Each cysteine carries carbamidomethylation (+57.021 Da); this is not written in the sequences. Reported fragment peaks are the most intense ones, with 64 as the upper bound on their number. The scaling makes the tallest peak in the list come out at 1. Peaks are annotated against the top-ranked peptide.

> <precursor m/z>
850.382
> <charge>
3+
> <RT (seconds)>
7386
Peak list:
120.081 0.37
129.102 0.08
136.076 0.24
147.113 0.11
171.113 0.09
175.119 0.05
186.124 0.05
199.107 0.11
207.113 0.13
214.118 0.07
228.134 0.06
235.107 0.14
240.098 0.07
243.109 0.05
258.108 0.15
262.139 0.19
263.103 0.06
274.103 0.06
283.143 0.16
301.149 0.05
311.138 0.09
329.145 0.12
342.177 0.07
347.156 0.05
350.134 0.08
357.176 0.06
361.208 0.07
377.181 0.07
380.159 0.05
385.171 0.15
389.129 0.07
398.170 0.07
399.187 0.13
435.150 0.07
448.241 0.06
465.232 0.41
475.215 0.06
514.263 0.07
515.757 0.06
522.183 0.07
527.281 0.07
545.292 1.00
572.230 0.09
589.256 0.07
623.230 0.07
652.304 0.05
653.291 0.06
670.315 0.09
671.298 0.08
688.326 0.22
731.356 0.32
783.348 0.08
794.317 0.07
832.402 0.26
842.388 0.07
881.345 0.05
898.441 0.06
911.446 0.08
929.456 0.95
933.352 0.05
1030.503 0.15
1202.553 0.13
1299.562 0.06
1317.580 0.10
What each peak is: 147.113 is y1 +K | 262.139 is y2 +D | 361.208 is y3 +V | 448.241 is y4 +S | 545.292 is y5 +P | 731.356 is y7 +GE | 832.402 is y8 +T | 929.456 is y9 +P | 465.232 is y9^2+ | 1030.503 is y10 +T | 515.757 is y10^2+ | 1202.553 is y12 +GD | 1317.580 is y13 +D | 347.156 is b4 | 475.215 is b5 +Q | 589.256 is b6 +N | 688.326 is b7 +V | 129.102 is y1-H2O | 527.281 is y5-H2O | 357.176 is y7-H2O^2+ | 911.446 is y9-H2O | 1299.562 is y13-H2O | 258.108 is b3-H2O | 329.145 is b4-H2O | 572.230 is b6-NH3 | 670.315 is b7-H2O | 671.298 is b7-NH3 | 171.113 is internal-TP-CO | 186.124 is internal-NV-CO | 199.107 is internal-TP | 207.113 is internal-FS-CO | 214.118 is internal-NV | 235.107 is internal-FS | 243.109 is internal-QN | 263.103 is internal-FD | 274.103 is internal-GDT | 283.143 is internal-YF-CO | 301.149 is internal-TAQ | 311.138 is internal-YF | 342.177 is internal-QNV | 350.134 is internal-SFD | 377.181 is internal-NVY | 380.159 is internal-YFS-H2O | 385.171 is internal-PTGE | 389.129 is internal-DGDT | 398.170 is internal-YFS | 399.187 is internal-PSVD | 435.150 is internal-FDGD | 120.081 is imm. F | 136.076 is imm. Y
Candidates:
1. SSTAQNVYFSFDGDTPTGEPSVDK	confident
Mods: none
Chemical formula: C110H161N27O43
Theoretical neutral mass: 2548.1242 Da
Share of listed intensity explained: 90%
Bond coverage: 15 of 23
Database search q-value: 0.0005
Precursor neutral mass: 2548.124 Da
Order taken from the database: S1-A4, Y8-F11, G13-D14, G18-E19

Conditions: Experimental condition: organism: microbial mat metagenome (Epsilon- and Gammaproteobacteria); material: filamentous microbial biofilm; setting: shallow-water marine gas vent, about 3 m depth; extract: total protein, Laemmli buffer and urea, in-gel trypsin digest; method: label-free nanoLC-MS/MS, C18, Q Exactive HF, data-dependent acquisition. Protein cleavage by trypsin.